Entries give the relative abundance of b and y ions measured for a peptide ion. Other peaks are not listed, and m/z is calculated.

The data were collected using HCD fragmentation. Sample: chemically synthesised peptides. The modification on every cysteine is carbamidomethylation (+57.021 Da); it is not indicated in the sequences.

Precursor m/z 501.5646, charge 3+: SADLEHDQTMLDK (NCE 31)
147.1128	50	y1
159.0764	71	b2
262.1397	34	y2
274.1034	17	b3
304.1596	2	y5^2
375.2238	24	y3
384.6616	1	b7^2
387.1874	9	b4
494.2318	39	y8^2
506.2643	7	y4
516.2300	1	b5
558.7531	14	y9^2
607.3120	7	y5
615.2952	17	y10^2
672.8087	100	y11^2
708.3272	22	y12^2
735.3705	8	y6
768.3159	1	b7
850.3975	18	y7
896.3745	1	b8
987.4564	11	y8
1116.4990	7	y9
1128.4626	2	b10

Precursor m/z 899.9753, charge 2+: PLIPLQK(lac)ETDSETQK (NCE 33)
147.1128	7	y1
211.1441	100	b2
275.1714	3	y2
324.2282	14	b3
376.2191	6	y3
421.2809	2	b4
592.2937	11	y5
707.3206	6	y6
738.3648	22	y12^2
794.9069	4	y13^2
808.3683	13	y7
937.4109	12	y8
1137.5270	19	y9
1265.5856	9	y10
1378.6697	6	y11
1475.7224	63	y12
1588.8065	4	y13

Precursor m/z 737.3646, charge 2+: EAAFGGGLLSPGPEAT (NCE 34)
120.0655	7	y1
191.1026	19	y2
201.0870	36	b2
272.1241	31	b3
417.1980	18	y4
419.1925	7	b4
474.2195	12	y5
571.2722	100	y6
590.2569	14	b7
658.3043	35	y7
703.3409	12	b8
816.4250	10	b9
903.4570	9	b10
1055.5367	7	y12

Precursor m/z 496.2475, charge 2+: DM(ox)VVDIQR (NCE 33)
175.1190	19	y1
263.0696	83	b2
303.1775	8	y2
315.6821	1	y5^2
362.1380	17	b3
416.2616	46	y3
461.2065	1	b4
531.2885	58	y4
576.2334	1	b5
630.3569	95	y5
729.4254	100	y6